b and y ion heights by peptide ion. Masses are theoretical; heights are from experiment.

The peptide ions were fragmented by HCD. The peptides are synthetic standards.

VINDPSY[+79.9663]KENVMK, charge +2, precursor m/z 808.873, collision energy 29
147.113 16 y(1)+
213.160 36 b(2)+
278.153 22 y(2)+
327.203 13 b(3)+
442.230 22 b(4)+
491.265 6 y(4)+
588.262 100 y(9)++
620.307 6 y(5)+
645.775 18 y(10)++
670.300 5 b(11)++
702.797 44 y(11)++
748.402 7 y(6)+
759.339 26 y(12)++
991.432 5 y(7)+
1078.464 9 y(8)+
1175.517 78 y(9)+
1240.525 8 b(10)+
1290.544 10 y(10)+
1339.593 5 b(11)+
1404.587 18 y(11)+

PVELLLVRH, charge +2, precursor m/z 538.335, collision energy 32
156.077 39 y(1)+
197.128 36 b(2)+
312.178 9 y(2)+
326.171 37 b(3)+
411.246 17 y(3)+
439.255 18 b(4)+
440.274 6 y(7)++
460.800 5 b(8)++
489.808 7 y(8)++
524.330 47 y(4)+
552.339 8 b(5)+
637.414 50 y(5)+
750.498 41 y(6)+
879.541 100 y(7)+
920.593 12 b(8)+
978.609 27 y(8)+

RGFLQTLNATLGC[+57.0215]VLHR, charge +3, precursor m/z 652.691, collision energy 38
175.119 54 y(1)+
301.674 9 b(5)++
312.178 15 y(2)+
342.684 4 y(5)++
352.198 7 b(6)++
361.198 9 b(3)+
371.195 8 y(6)++
408.740 3 b(7)++
425.262 20 y(3)+
427.737 3 y(7)++
465.761 3 b(8)++
474.282 29 b(4)+
501.280 14 b(9)++
524.330 16 y(4)+
602.341 44 b(5)+
684.361 18 y(5)+
703.389 55 b(6)+
741.382 100 y(6)+
816.473 26 b(7)+
854.466 51 y(7)+
930.516 25 b(8)+
955.514 33 y(8)+
1001.553 12 b(9)+
1026.551 17 y(9)+
1102.600 10 b(10)+
1140.594 26 y(10)+

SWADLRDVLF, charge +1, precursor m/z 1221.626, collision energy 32
274.119 8 b(2)+
345.156 4 b(3)+
460.183 7 b(4)+
649.367 3 y(5)+
729.368 8 b(6)+
762.451 100 y(6)+
844.395 16 b(7)+
877.478 4 y(7)+
943.463 7 b(8)+
1056.547 9 b(9)+

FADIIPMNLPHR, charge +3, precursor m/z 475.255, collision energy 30
175.119 11 y(1)+
205.119 5 y(3)++
219.113 18 b(2)+
312.178 4 y(2)+
334.140 25 b(3)+
384.203 2 y(6)++
409.231 52 y(3)+
432.729 61 y(7)++
447.224 13 b(4)+
489.271 15 y(8)++
522.315 9 y(4)+
560.308 7 b(5)+
636.358 34 y(5)+
657.361 1 b(6)+
767.398 17 y(6)+
864.451 100 y(7)+
977.535 4 y(8)+